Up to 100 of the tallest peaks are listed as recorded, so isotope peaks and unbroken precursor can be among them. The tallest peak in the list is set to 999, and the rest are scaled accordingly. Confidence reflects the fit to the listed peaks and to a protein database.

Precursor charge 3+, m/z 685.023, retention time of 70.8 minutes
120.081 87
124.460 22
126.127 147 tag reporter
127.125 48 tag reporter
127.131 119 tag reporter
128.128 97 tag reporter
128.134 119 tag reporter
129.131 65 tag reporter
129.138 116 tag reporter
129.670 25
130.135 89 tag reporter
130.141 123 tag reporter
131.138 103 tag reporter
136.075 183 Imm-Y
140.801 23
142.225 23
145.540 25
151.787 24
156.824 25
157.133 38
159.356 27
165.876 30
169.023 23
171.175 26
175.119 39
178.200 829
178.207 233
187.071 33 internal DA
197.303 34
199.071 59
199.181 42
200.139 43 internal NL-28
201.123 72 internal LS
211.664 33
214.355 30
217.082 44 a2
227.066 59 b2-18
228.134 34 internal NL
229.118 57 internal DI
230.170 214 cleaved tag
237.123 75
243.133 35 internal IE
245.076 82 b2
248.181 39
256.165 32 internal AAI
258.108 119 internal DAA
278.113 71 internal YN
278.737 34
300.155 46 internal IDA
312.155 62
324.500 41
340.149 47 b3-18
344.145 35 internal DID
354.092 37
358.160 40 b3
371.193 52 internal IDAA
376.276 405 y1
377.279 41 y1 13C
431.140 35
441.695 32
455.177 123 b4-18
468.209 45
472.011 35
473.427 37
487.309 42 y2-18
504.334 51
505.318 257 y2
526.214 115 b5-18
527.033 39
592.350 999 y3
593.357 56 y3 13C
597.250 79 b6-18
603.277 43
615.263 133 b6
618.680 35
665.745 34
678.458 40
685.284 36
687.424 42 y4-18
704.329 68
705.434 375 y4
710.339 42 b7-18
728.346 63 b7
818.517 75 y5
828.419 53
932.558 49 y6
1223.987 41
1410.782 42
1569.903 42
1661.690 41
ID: EDIDAAIETYNLLSEK[TMT6plex]
Conf.: confident
Close rivals: -
Molecular formula: C87[13C]4H146N19[15N]O33 | Matched intensity: 66% | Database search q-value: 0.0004

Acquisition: This sample is of Mus musculus origin. Sample conditions: run type: fraction series; material: liver; genotype: Hlcs floxed; time: 24 h fasted; tmt mix: eGFP-injected control and iCre-injected Hlcs liver knockout; fraction: 19. The protease here was trypsin. Acquisition: HCD on Orbitrap Fusion Lumos.